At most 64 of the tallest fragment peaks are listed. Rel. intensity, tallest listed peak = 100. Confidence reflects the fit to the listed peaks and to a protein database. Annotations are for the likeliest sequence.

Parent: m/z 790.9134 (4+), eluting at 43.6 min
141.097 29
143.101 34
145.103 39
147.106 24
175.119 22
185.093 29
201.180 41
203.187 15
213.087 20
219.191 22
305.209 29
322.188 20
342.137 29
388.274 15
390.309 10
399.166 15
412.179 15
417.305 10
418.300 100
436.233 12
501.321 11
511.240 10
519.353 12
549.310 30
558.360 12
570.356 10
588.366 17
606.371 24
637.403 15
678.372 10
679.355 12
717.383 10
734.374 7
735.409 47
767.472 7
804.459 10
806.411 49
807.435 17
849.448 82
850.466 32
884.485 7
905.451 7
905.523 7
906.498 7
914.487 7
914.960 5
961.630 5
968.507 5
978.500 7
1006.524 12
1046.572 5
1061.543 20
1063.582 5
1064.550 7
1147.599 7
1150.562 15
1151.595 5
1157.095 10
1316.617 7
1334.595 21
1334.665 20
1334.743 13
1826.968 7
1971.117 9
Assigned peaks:
y_1	175.119
int(PS)	185.093
int(PD)	213.087
tag ion	305.209
y_2	322.188
a_1	390.309
b_1	418.300
y_3	436.233
b_2	519.353
y_4	549.310
b_3-H2O	588.366
b_3	606.371
b_4	735.409
y_6	806.411
b_5	849.448
y_8	1006.524
b_7	1061.543
y_18-H2O++	1147.599
y_12	1334.665
b_11	1826.968
Candidate: [iTRAQ8plex]-ITSENPDEGFK[iTRAQ8plex]PSSGTVQELNFR [very strong]
Molecular formula: C124[13C]14H218N36[15N]2O46
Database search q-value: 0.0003
Neutral mass: 3159.624 Da
Order not shown by the fragments: P6-D7, E8-K11, P12-G15, T16-V17, Q18-E19

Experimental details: The origin of the sample is Homo sapiens. Experimental condition: strain: Calu-3; material: cells. The protein sample was treated with trypsin for digestion. For these measurements the instrument was TripleTOF 5600.